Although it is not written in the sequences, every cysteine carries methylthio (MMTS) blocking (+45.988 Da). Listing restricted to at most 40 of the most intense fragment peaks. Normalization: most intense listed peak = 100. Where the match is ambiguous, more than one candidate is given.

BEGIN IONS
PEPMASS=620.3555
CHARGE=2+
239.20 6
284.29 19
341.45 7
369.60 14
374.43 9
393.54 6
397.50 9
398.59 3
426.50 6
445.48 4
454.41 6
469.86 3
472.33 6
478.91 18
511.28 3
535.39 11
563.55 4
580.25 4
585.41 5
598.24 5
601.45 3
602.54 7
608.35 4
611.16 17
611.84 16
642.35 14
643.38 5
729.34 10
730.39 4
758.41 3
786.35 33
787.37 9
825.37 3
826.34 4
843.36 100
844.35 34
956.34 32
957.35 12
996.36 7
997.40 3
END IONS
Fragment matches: 843.36 -> y9, 844.35 -> y9 M+1, 786.35 -> y8, 956.34 -> y10, 284.29 -> b3, 478.91 -> y10²⁺, 611.16 -> p-H2O²⁺, 642.35 -> y6, 957.35 -> y10 M+1, 535.39 -> y11²⁺, 729.34 -> y7, 397.50 -> b4, 787.37 -> y8 M+1, 996.36 -> b11, 426.50 -> a5, 472.33 -> y4, 454.41 -> b5, 585.41 -> y5, 598.24 -> b7, 643.38 -> y6 M+1, 730.39 -> y7 M+1, 580.25 -> b7-H2O, 826.34 -> y9-NH3, 825.37 -> y9-H2O, 398.59 -> b4 M+1, 997.40 -> b11 M+1, 511.28 -> b6
Top hit: IGIIGGSGLNNPK - confident
Mass error: -1.5 ppm; Intensity explained: 82%; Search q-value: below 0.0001; Stretches of unproven order: I1-G2, P12-K13

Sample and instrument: Taxon: Bemisia tabaci. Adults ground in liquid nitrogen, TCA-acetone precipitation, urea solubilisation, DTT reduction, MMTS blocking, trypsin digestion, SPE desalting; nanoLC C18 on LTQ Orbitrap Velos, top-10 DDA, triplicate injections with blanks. Conditions of this sample: material: whole adult insects; medium: cotton seedlings. Peptides were produced with trypsin as the protease. Data acquired on LTQ Orbitrap Velos. The fragment scans are low resolution (about ±0.5 m/z).